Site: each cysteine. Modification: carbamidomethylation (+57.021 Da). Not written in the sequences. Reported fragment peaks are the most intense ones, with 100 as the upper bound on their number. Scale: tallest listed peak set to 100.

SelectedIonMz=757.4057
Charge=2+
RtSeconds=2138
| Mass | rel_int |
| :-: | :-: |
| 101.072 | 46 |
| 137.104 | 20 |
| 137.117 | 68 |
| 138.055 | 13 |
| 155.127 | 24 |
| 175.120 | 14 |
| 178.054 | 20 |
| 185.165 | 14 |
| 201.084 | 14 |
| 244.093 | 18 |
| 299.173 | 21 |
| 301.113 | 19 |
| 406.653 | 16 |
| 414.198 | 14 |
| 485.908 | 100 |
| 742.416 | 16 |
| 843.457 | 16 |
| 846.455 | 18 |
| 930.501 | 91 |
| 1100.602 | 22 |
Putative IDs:
1. IGQDGISTSATTNLK[Label:13C(6)15N(2)] (0.90)
Modifications: a heavy SILAC label on K15
Elemental formula: C56[13C]6H108N16[15N]2O25
Mass error: +6.2 ppm
Intensity explained: 58%
Bonds covered: 6 of 14
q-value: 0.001
Protein: Apolipoprotein B-100 (APOB, P04114)
Location: 1647-1661
Order taken from the database: I1-Q3, G5-I6, S9-L14
Assigned peaks:
101.072	imm. Q
137.117	y1-H2O
155.127	y1
299.173	b3
301.113	GQD internal
414.198	b4
742.416	y7
843.457	y8
930.501	y9
1100.602	y11

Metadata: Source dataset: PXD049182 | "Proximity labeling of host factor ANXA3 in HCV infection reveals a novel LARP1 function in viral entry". Experimental condition: organism: Homo sapiens; hepatitis C virus; strain: Huh7.5; material: cell lysate streptavidin pull-down; extract: biotinylated proteins, streptavidin enrichment, in-gel trypsin digest. Digest: trypsin. Mass spectrometer Q Exactive, fragmentation HCD.